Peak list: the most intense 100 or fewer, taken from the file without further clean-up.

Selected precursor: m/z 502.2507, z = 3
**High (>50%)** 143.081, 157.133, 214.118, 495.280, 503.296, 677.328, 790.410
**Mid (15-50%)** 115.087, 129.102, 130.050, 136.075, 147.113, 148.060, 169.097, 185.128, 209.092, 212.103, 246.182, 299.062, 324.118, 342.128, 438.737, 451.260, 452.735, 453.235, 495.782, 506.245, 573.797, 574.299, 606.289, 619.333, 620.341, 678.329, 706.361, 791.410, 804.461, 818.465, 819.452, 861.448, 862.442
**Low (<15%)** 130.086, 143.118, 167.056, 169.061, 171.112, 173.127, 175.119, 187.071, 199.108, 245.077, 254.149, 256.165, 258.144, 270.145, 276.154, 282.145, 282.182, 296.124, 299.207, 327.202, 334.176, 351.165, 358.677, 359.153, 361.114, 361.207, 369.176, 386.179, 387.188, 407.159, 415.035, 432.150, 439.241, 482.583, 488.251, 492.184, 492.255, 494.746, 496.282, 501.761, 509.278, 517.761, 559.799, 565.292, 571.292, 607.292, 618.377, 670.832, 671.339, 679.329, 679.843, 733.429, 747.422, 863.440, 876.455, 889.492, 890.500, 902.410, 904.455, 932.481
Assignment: RNDGKYGLIEPNE, probability 99%
Matched intensity: 16%
Protein's organism: Bacillus atrophaeus
Neutral mass: 1503.730 Da
Identified fragments: y1 = 148.060, y3 = 359.153, b3 = 386.179, b5 = 571.292, b8 = 904.455, b8++ = 452.735, b9++ = 509.278, b10++ = 573.797, y1-H2O = 130.050, y2-NH3 = 245.077, y3-NH3 = 342.128, b6-H2O++ = 358.677, b7-H2O++ = 387.188, b10-NH3++ = 565.292, b12-NH3++ = 670.832, Imm-Y = 136.075, b8++ isotope = 453.235, b10++ isotope = 574.299, b12-NH3++ isotope = 671.339
Probable second peptide in the scan: IAAEGSTLIK [z=2] - y1 = 147.113, b2 = 185.128, b3 = 256.165, y6 = 618.377, y7 = 747.422, y8 = 818.465, y9 = 889.492

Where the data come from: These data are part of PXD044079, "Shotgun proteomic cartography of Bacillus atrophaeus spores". The sample analysed here came from Bacillus atrophaeus ATCC 9372. Experimental condition: strain: ATCC 9372; material: spores; extract: SDS-PAGE single band, trypsin digest. Enzymatic digestion was performed using trypsin. Spectrometer: Q Exactive HF.